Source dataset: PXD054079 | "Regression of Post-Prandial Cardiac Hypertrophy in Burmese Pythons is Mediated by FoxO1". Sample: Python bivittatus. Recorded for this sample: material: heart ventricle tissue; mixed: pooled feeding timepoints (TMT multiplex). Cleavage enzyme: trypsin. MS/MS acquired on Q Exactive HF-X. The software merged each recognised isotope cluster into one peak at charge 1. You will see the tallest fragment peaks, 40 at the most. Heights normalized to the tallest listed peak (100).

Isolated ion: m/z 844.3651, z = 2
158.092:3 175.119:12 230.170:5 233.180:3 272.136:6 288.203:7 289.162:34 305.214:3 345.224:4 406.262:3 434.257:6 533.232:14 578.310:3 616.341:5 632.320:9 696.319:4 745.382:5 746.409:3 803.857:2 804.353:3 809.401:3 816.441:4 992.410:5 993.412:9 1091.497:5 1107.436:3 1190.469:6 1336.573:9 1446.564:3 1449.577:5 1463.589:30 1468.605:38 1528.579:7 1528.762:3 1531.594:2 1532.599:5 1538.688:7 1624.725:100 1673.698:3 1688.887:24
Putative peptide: (tmtpro)-EM(ox)DIAC(cam)DEDNR
P(correct): 99%
Could also be: none found
PTMs: a TMTpro tag on the N-terminus, oxidation on M2 and carbamidomethylation on C6
Mass error: +0.4 ppm
Explained intensity: 30%
Bond coverage: 7 of 10
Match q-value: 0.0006
From protein: SH3 domain-binding glutamic acid-rich-like protein (LOC103054907, A0A9F2WED8)
Position in protein: 36-46
Taxon: Python bivittatus
Neutral mass: 1686.716 Da
Order not fixed by the main ion series: A5-D7, E8-D9
Peak assignments: {"y1-NH3": 158.092, "y1": 175.119, "y2-NH3": 272.136, "y2": 289.162, "cleaved tag": 305.214, "a1": 406.262, "b1": 434.257, "y4": 533.232, "b3-CH4SO": 632.320, "b3": 696.319, "b4": 809.401, "b5-CH4SO": 816.441, "y8": 992.410, "b7-CH4SO": 1091.497, "y9": 1107.436, "y10-CH4SO": 1190.469}